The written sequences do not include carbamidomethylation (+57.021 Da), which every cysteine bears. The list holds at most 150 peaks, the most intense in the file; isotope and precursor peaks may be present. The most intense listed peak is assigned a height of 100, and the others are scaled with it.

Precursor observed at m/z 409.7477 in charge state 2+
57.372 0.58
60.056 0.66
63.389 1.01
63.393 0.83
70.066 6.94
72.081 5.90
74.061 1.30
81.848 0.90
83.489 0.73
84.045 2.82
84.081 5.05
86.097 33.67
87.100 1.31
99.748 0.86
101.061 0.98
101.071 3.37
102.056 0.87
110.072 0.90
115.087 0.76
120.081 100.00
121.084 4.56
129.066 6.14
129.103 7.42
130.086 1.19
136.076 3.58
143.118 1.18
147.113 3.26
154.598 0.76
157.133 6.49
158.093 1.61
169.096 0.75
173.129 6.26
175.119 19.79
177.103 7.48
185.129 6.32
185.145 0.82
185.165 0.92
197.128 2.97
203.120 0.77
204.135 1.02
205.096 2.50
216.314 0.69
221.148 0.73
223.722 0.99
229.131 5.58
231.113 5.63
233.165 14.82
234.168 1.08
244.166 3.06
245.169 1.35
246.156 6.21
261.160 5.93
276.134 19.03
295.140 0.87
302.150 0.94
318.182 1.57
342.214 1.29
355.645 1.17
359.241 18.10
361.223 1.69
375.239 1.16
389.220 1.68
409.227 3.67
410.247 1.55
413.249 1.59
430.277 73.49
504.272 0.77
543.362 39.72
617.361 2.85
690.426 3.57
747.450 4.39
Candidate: M(ox)KLALAR
Confidence: 0.99
Modifications: oxidation on M1 | Chemical formula: C35H67N11O9S | Calculated monoisotopic mass: 817.4844 Da | Backbone bonds with an ion: 5 of 6 | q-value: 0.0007 | Organism: Verticillium dahliae | Precursor neutral mass: 817.481 Da | Residues whose order the peaks leave open: M1-K2
Peak assignments: 175.12 y1; 246.16 y2; 359.24 y3; 430.28 y4; 543.36 y5; 276.13 b2; 389.22 b3; 158.09 y1-NH3; 229.13 y2-NH3; 342.21 y3-NH3; 413.25 y4-NH3; 361.22 a3; 157.13 LA-CO internal; 185.13 LA internal; 84.08 immonium K-NH3; 86.10 immonium L/I; 87.10 immonium L/I isotope

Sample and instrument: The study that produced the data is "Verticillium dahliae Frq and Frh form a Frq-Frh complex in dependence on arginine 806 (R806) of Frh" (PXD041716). Taxon: Verticillium dahliae JR2. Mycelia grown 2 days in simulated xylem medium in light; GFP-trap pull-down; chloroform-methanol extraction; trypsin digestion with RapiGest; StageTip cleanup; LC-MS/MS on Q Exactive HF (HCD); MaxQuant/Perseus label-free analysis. Recorded for this sample: strain: JR2; material: mycelium; medium: simulated xylem medium; time: 2 days; extract: GFP pull-down eluate. Digested with trypsin. Measured on Q Exactive HF. Peaks come from MaxQuant's processed lists, in which most multiply charged fragments are given as 1+.